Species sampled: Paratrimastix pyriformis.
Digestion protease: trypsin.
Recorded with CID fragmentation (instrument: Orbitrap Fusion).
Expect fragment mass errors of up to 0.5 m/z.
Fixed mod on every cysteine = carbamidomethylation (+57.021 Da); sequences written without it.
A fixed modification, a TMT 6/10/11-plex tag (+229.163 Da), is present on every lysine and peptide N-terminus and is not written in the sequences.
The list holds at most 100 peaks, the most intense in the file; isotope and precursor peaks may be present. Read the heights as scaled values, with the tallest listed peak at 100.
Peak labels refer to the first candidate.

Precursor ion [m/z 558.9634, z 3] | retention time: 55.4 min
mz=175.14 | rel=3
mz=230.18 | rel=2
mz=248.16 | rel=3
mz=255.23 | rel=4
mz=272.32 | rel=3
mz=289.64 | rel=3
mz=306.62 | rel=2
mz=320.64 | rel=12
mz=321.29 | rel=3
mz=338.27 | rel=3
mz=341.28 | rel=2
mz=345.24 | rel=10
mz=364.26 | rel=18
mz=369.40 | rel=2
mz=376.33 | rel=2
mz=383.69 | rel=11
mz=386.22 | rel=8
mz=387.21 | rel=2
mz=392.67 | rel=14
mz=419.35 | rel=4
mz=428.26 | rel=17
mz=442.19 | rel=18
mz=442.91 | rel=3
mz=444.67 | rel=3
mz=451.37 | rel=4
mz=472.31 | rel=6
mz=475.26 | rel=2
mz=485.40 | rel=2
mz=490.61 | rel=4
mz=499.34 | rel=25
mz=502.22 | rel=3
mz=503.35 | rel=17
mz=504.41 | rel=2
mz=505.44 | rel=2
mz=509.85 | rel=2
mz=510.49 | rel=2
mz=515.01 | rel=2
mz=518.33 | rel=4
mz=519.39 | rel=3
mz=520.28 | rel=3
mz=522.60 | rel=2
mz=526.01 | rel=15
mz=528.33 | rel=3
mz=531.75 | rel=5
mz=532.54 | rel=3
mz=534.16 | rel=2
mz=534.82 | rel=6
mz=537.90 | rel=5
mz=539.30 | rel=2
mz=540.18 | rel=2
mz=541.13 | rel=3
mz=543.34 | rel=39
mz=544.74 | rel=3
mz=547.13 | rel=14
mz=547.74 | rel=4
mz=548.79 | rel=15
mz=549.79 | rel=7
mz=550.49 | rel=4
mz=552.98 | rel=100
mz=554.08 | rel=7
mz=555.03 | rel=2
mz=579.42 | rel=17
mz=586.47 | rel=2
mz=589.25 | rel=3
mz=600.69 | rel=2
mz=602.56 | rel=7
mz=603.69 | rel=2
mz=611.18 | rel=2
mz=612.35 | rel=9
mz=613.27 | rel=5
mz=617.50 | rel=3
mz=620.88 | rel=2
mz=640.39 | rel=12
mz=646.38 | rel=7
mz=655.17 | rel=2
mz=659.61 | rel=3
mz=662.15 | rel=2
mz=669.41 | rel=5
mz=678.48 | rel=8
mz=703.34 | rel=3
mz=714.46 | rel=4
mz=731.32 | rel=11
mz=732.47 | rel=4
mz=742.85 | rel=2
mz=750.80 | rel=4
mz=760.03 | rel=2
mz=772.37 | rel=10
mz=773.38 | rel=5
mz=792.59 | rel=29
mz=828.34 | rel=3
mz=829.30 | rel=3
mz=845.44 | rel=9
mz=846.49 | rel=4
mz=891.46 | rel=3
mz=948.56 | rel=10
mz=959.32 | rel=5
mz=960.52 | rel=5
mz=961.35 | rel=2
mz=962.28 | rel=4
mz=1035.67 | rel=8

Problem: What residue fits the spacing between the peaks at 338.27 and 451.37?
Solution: Difference 113.10, in line with leucine or isoleucine (L/I) (residue mass 113.08).

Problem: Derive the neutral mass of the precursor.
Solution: Result 1673.868 Da; calc: (m/z − 1.00728) × 3.

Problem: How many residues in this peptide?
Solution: Residues: 13.

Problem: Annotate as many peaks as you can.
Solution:
ion	m/z
y1+ +R	175.14
y2+ +Y	338.27
y3+ +I	451.37
y4+ +Q	579.42
y5+ +V	678.48
y6+ +N	792.59
y8+ +GV	948.56
y9+ +S	1035.67
y9++	518.33
b3+ +SGE	503.35
b4+ +H	640.39
b4++	320.64
b5++ +S	364.26
b6++ +G	392.67
b7++ +V	442.19
b8++ +N	499.34
b9++ +V	548.79
b11++ +QI	669.41
b6-H2O++	383.69
parent-H2O+++	552.98
b3+ isotope	504.41

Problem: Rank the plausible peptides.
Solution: SGEHSGVNVQIYR (0.99)

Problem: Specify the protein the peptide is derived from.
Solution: Uncharacterized protein (PAPYR_9220, A0ABQ8U8U3), residues 50 to 62.